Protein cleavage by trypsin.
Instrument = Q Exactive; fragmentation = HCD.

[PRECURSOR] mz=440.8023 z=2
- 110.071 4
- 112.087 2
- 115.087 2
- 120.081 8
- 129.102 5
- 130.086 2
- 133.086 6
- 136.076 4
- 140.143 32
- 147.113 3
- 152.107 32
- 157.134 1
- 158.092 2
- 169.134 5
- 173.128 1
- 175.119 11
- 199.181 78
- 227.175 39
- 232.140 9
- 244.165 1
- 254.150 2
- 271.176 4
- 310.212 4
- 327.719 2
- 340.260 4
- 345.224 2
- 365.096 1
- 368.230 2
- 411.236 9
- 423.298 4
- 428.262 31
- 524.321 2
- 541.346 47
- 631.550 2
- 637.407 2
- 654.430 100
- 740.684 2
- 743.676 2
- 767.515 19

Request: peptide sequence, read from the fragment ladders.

Given a precursor m/z of 440.8023 and a charge of 2+, the neutral mass equals 879.590 Da.

y series read C-terminus first; origin at water plus a proton (19.018):
y1 175.119: +156.101 = R
y2 232.140: +57.021 = G
y? 428.262: +196.122 = a gap consistent with P + V
y? 541.346: +113.084 = L/I
y? 654.430: +113.084 = L/I
y? 767.515: +113.085 = L/I
MH+ minus the last y ion: 113.08 = L/I

Take a proton (1.007) as the start and read the b series from the N-terminus:
b2 227.175: +226.168 = perhaps L/I + L/I
b3 340.260: +113.085 = L/I

The steps fix LLLL<gap 196.122>GR, where a mass stands for residues that they leave open. Leu and Ile weigh the same, so both are written L.

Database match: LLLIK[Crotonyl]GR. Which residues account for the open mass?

196.122: K[Crotonyl], 196.121 by calculation
Its calculated mass is 879.591 Da, and the precursor gives 879.590.

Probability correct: 99%
Annotated peaks:
* 175.119 = y1
* 232.140 = y2
* 428.262 = y3
* 541.346 = y4
* 271.176 = y4(2+)
* 654.430 = y5
* 327.719 = y5(2+)
* 767.515 = y6
* 227.175 = b2
* 340.260 = b3
* 158.092 = y1-NH3
* 411.236 = y3-NH3
* 524.321 = y4-NH3
* 637.407 = y5-NH3
* 199.181 = a2
* 254.150 = internal K[Crotonyl]G
* 310.212 = internal IK[Crotonyl]
* 423.298 = internal LIK[Crotonyl]
* 112.087 = Imm-R-NH3